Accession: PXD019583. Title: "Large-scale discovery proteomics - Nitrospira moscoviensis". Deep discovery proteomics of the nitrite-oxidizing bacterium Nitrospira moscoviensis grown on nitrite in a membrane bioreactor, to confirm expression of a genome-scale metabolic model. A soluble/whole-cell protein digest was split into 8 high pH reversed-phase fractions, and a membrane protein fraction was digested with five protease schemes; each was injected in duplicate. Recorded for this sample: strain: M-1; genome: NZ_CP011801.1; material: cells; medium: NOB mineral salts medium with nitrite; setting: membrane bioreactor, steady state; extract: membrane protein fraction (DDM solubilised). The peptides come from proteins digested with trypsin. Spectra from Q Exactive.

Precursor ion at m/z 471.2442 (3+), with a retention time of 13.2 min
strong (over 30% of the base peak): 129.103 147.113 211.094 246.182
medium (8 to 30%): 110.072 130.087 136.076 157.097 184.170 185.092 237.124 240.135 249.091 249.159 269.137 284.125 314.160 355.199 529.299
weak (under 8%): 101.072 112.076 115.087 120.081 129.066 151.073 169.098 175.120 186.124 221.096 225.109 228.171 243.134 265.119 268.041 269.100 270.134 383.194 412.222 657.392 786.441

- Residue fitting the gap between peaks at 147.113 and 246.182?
  Between the peaks lies a gap of 99.069, matching valine (V), for which the residue mass is 99.068.

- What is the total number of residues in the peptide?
  12 residues in total.

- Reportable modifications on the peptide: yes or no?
  Yes, it bears oxidation on M1.

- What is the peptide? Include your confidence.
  {"M(ox)TTYLEKPADVK": 0.99}

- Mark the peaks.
  - 129.103: y1-H2O
- 246.182: y2
- 147.113: y1
- 529.299: y5
- 136.076: imm(Y)
- 130.087: y1-NH3
- 284.125: internal PAD
- 185.092: b2-CH4SO
- 355.199: internal EKP
- 249.091: b2
- 383.194: internal PADV
- 412.222: internal KPAD
- 228.171: y2-H2O
- 657.392: y6
- 786.441: y7
- 221.096: a2

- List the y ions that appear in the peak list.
  y1, y2, y5, y6 and y7.

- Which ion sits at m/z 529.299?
  m/z 529.299 is labelled y5, which refers to the last 5 residues (PADVK), charge 1+.

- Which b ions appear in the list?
  b2.